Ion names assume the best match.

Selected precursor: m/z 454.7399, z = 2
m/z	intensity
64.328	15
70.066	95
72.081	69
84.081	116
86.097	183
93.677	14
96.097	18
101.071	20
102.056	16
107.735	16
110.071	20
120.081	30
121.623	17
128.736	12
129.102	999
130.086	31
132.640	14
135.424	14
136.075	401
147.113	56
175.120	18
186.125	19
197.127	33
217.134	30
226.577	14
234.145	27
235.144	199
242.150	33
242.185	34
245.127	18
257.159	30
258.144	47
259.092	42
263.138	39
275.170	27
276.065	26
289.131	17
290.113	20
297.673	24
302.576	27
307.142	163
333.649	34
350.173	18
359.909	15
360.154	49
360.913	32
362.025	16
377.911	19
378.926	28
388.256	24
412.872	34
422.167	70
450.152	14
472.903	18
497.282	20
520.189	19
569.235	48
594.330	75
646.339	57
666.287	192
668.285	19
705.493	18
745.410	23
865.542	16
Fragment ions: 147.113 is y(1)+ +K; 275.170 is y(2)+ +Q; 388.256 is y(3)+ +I; 646.339 is y(5)+ +EE; 745.410 is y(6)+ +V; 263.138 is b(2)+ +YV; 129.102 is y(1)-H2O+; 130.086 is y(1)-NH3+; 257.159 is y(2)-H2O+; 258.144 is y(2)-NH3+; 245.127 is b(2)-H2O+; 235.144 is a(2)+; 72.081 is imm. V; 84.081 is imm. K-NH3; 86.097 is imm. L/I; 101.071 is imm. Q; 102.056 is imm. E; 136.075 is imm. Y
Top hit: YVEEIQK [firm]
Precursor error: +0.2 ppm; Matched intensity: 60%; Bond coverage: 5 of 6; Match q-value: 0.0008; Taxon: Aspergillus brasiliensis; Measured neutral mass: 907.465 Da; Order not fixed by the main ion series: none

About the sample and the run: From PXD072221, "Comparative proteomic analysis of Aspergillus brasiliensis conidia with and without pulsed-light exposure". The analysed material came from Aspergillus brasiliensis CBS 101740. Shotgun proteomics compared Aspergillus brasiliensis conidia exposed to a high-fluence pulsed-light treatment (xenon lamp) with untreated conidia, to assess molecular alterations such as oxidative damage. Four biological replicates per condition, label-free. The protease used was trypsin. Note that the instrument was Q Exactive HF.